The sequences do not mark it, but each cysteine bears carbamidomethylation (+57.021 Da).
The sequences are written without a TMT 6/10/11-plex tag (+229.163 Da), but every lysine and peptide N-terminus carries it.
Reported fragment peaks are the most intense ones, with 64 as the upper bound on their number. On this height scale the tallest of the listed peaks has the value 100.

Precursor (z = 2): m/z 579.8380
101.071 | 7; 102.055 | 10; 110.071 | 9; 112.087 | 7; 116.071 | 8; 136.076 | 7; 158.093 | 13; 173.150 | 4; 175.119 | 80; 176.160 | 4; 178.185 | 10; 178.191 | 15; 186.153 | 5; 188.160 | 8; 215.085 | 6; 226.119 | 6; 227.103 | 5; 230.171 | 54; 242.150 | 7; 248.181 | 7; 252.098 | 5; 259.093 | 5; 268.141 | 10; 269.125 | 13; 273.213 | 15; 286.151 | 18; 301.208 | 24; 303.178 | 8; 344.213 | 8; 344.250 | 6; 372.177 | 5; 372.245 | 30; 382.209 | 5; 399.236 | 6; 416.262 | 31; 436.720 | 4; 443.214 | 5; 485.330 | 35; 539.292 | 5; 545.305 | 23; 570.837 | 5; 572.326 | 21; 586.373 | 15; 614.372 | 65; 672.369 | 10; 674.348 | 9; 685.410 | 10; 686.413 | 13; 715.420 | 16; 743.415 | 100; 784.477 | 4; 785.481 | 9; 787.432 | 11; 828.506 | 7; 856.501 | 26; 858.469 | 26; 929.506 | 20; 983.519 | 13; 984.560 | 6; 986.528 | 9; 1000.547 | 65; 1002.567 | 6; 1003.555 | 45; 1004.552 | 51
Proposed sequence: AALEELQR, 0.99
Intensity explained: 60% | Backbone bonds with an ion: 7 of 7 | Protein's organism: Homo sapiens
Labelled peaks: 175.119 -> y1 | 303.178 -> y2 | 416.262 -> y3 | 545.305 -> y4 | 674.348 -> y5 | 787.432 -> y6 | 858.469 -> y7 | 301.208 -> b1 | 372.245 -> b2 | 485.330 -> b3 | 614.372 -> b4 | 743.415 -> b5 | 856.501 -> b6 | 984.560 -> b7 | 158.093 -> y1-NH3 | 286.151 -> y2-NH3 | 399.236 -> y3-NH3 | 273.213 -> a1 | 344.250 -> a2 | 715.420 -> a5 | 828.506 -> a6 | 570.837 -> parent-H2O 2+ | 242.150 -> int. LQ | 259.093 -> int. EE | 372.177 -> int. LEE | 443.214 -> int. ALEE | 101.071 -> Imm-Q | 102.055 -> Imm-E | 112.087 -> Imm-R-NH3 | 230.171 -> cleaved tag
Apparently also in the isolation window: NIDLVAQR (2+, m/z 579.35): 572.326 -> b3 | 586.373 -> y5 | 685.410 -> b4 | 784.477 -> b5

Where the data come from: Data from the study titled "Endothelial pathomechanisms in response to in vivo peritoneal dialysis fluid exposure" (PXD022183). The sample derives from Homo sapiens. The enzyme used for digestion was trypsin. The mass spectrometer used was Q Exactive, with HCD as the fragmentation method.